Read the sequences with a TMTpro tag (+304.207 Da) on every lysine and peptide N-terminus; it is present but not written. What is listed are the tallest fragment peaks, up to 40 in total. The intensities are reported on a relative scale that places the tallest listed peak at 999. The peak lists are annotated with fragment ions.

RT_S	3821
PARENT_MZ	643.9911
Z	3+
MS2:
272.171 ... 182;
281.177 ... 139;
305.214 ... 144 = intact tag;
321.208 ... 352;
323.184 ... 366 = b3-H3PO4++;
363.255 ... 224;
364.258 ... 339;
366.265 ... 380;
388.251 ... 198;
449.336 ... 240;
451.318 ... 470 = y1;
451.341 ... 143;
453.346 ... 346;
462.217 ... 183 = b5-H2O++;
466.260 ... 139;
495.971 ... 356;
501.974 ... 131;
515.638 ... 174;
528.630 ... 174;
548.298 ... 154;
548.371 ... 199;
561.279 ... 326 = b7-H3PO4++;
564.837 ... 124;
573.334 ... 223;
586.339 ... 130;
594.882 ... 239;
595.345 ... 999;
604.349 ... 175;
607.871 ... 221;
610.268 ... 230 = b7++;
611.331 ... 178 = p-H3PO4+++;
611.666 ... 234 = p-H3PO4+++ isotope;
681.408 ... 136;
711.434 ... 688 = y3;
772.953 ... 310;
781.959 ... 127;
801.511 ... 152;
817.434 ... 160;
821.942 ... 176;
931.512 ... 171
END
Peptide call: RDS(ph)PTYDPYK, 45%
Neutral mass: 1928.951 Da

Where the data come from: Sample conditions: fraction: 1. Proteins were digested with trypsin. Fragmentation = HCD.